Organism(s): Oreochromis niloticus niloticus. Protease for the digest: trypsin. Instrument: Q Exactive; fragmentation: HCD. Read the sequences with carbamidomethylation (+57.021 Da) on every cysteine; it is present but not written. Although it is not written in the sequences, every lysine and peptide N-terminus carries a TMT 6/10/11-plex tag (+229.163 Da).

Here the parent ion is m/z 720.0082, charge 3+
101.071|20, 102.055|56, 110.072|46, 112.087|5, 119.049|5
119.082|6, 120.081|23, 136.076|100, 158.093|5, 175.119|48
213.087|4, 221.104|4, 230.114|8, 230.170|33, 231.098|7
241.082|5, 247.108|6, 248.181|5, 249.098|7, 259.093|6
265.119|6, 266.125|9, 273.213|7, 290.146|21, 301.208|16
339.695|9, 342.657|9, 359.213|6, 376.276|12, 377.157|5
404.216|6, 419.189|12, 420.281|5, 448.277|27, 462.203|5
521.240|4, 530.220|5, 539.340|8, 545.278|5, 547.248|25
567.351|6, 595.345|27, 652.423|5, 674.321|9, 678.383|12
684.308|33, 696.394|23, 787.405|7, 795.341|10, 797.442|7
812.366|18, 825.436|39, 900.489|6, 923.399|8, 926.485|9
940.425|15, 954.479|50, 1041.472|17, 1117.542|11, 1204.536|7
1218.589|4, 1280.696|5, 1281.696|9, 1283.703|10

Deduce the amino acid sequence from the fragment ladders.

At charge 3+, a precursor m/z of 720.0082 gives a neutral mass of 2157.003 Da.

Beginning at water plus a proton (19.018), read the y ions from the C-terminus:
y1 175.119: +156.101 = R
y2 290.146: +115.027 = D
y3 419.189: +129.043 = E
y4 547.248: +128.059 = Q
y5 684.308: +137.060 = H
y6 812.366: +128.058 = Q
y7 940.425: +128.059 = Q
y8 1041.472: +101.047 = T
y9 1204.536: +163.064 = Y
End of the y ladder to MH+: 953.47 = an open gap

b ladder (N-terminus first), start = proton (1.007):
b1 301.208: +300.201 = A with the terminal +229.16
b2 448.277: +147.069 = F
b3 595.345: +147.068 = F
b4 696.394: +101.049 = T
b5 825.436: +129.042 = E
b6 954.479: +129.043 = E
b7 1117.542: +163.063 = Y
b8 1218.589: +101.047 = T

matched_peptide = AFFTEEYTQQHQEDR; calculated_mass = 2156.997 Da.

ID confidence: 0.99
Fragment annotation:
  101.07 Imm-Q
  102.06 Imm-E
  110.07 Imm-H
  112.09 Imm-R-NH3
  120.08 Imm-F
  136.08 Imm-Y
  158.09 y1-NH3
  175.12 y1
  213.09 int TE-H2O
  230.11 int TQ
  230.17 cleaved tag
  231.10 int TE
  241.08 int EE-H2O
  247.11 int YT-H2O
  259.09 int EE
  265.12 int YT
  266.13 int QH
  273.21 a1
  290.15 y2
  301.21 b1
  342.66 y5(2+)
  419.19 y3
  420.28 a2
  448.28 b2
  462.20 y7-NH3(2+)
  521.24 y8(2+)
  530.22 y4-NH3
  547.25 y4
  567.35 a3
  595.35 b3
  678.38 b4-H2O
  684.31 y5
  696.39 b4
  795.34 y6-NH3
  797.44 a5
  812.37 y6
  825.44 b5
  923.40 y7-NH3
  926.49 a6
  940.43 y7
  954.48 b6
  1041.47 y8
  1117.54 b7
  1204.54 y9
  1218.59 b8